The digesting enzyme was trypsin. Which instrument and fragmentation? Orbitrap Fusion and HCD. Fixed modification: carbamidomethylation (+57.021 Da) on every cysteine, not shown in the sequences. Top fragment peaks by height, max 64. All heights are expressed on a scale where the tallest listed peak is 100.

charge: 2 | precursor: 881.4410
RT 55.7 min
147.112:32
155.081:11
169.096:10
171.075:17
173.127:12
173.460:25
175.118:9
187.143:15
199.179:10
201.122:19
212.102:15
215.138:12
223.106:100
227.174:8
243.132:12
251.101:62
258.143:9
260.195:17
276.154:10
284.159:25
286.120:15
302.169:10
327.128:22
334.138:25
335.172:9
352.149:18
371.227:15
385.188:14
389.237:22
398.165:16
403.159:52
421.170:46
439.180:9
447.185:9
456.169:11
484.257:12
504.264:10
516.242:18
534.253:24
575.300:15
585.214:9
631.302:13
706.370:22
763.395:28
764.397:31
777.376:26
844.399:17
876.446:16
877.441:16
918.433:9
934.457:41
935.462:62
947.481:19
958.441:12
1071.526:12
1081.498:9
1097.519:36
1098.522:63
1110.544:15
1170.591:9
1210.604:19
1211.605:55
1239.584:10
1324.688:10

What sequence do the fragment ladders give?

Precursor record: m/z 881.4410 | charge 2+ | neutral mass 1760.867 Da.

y ions read from the C-terminal end; the starting point is water plus a proton (19.018):
y1 147.112: +128.094 = K
y2 260.195: +113.083 = L/I
y3 389.237: +129.042 = E
y(n) 706.370: +317.133 = a mass that would fit M + W
y(n) 763.395: +57.025 = G
y(n) 877.441: +114.046 = N
y(n) 934.457: +57.016 = G
y(n) 1097.519: +163.062 = Y
y(n) 1210.604: +113.085 = L/I
Remainder from the last y ion to MH+: 551.27 = unidentified residues

b series, N-terminal end first, starting from the mass of a proton (1.007):
b2 251.101: +250.094 = a mass that would fit S + Y
b3 352.149: +101.048 = T
b4 439.180: +87.031 = S

From b 439.180, y 1210.604 and the neutral mass: 113.10 = L/I

Reading, N- to C-terminus: [250.094 Da]TSLLYGNG[317.133 Da]ELK (unresolved stretches are given as masses). Mass does not tell L from I, so L stands for either.

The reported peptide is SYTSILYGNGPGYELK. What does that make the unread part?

SY accounts for the 250.094 gap (calc. 250.095).
PGY accounts for the 317.133 gap (calc. 317.138).
Peptide mass: 1760.862 Da (calculated).

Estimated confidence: secure
Ion assignments:
147.112,y1
212.102,int(GPG)
223.106,a2
251.101,b2
260.195,y2
284.159,int(TSI-18)
302.169,int(TSI)
334.138,b3-18
352.149,b3
371.227,y3-18
389.237,y3
421.170,b4-18
439.180,b4
447.185,int(PGYE)
534.253,b5-18
706.370,y6
763.395,y7
877.441,y8
934.457,y9
1097.519,y10
1210.604,y11